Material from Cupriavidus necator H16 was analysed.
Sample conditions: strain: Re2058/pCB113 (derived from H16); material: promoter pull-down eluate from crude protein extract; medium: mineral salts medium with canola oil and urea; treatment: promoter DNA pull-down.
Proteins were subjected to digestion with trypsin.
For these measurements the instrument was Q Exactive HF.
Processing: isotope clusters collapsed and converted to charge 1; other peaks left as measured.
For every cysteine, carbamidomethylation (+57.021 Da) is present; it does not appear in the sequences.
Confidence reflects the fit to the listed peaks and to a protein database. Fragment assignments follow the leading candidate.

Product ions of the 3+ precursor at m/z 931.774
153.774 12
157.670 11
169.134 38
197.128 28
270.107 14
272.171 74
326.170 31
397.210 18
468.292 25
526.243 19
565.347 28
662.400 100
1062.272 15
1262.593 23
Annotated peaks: y2 +PR (272.171); y4 +PV (468.292); y5 +P (565.347); y6 +P (662.400); y12 (1262.593); internal PV-CO (169.134); internal PV (197.128); internal PGD (270.107); internal PVE (326.170); internal APVE (397.210)
Putative peptide: LAPVEAETSATTTDSGPGDDDTPPPVPR
Probability correct: 0.60
Alternative assignments: something else - 0.40
Neutral mass: 2792.300 Da